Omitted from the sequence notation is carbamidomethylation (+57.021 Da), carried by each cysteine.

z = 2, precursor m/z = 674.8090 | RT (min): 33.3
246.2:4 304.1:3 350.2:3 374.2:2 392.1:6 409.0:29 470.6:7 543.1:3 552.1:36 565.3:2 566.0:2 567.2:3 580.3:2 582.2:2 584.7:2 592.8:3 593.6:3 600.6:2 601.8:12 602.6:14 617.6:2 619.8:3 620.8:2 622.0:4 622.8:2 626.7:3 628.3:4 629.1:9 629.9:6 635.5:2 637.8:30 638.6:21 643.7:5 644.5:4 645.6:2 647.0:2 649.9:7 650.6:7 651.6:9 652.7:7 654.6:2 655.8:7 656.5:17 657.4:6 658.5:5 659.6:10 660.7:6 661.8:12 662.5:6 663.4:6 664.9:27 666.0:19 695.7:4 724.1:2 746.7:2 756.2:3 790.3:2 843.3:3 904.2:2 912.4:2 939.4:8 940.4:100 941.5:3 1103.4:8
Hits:
1. NMYPSSSHYTR(+6.02) 99%
Chemical formula: C51[13C]6H83N17O19S
Intensity explained: 37%
Bond coverage: 5 of 10
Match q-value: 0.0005
Organism: Mus musculus
Observed mass: 1347.603 Da
Annotation:
582.2  y4
756.2  y6
843.3  y7
940.4  y8
470.6  y8(2+)
1103.4  y9
552.1  y9(2+)
409.0  b3
392.1  b3-NH3
941.5  y8 iso1

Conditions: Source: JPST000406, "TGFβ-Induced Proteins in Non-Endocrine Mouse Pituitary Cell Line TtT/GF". Taxonomy: Mus musculus. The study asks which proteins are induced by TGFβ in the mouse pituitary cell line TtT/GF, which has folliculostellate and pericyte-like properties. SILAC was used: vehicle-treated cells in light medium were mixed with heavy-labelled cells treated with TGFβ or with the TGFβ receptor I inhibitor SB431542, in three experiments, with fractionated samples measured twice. Sample details: strain: TtT/GF; material: cultured cells; silac mix: vehicle (light) and SB431542 TGFβ receptor I inhibitor (heavy); fraction: fraction 19. Proteins were cut into peptides with trypsin. The instrument in this experiment was LTQ Orbitrap. Fragment m/z values are accurate only to about 0.5.